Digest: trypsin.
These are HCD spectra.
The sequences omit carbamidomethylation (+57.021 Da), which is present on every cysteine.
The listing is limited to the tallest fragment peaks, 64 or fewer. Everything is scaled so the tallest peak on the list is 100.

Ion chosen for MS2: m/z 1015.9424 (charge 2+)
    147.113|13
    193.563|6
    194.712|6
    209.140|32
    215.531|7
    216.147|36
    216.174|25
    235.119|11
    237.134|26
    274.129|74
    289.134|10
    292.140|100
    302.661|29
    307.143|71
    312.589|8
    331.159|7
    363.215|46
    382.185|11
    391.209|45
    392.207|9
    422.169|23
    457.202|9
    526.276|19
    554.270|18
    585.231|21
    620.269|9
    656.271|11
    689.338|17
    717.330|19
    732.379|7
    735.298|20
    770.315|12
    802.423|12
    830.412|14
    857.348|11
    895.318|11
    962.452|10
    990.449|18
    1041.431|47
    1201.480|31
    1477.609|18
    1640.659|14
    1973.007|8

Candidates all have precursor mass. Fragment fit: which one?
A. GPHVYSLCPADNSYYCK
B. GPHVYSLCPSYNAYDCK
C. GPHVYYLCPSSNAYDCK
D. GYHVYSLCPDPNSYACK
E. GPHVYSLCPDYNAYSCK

The answer is C.

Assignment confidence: 99%
Peak assignments: 147.11 (y1); 307.14 (y2); 422.17 (y3); 585.23 (y4); 656.27 (y5); 770.32 (y6); 857.35 (y7); 1041.43 (y9); 1477.61 (y12); 1640.66 (y13); 292.14 (b3); 391.21 (b4); 554.27 (b5); 717.33 (b6); 830.41 (b7); 990.45 (b8); 289.13 (y2-H2O); 274.13 (b3-H2O); 363.22 (a4); 526.28 (a5); 689.34 (a6); 802.42 (a7); 962.45 (a8); 209.14 (internal-HV-CO); 235.12 (internal-PH); 237.13 (internal-HV); 457.20 (internal-PSSNA); 620.27 (internal-PSSNAY)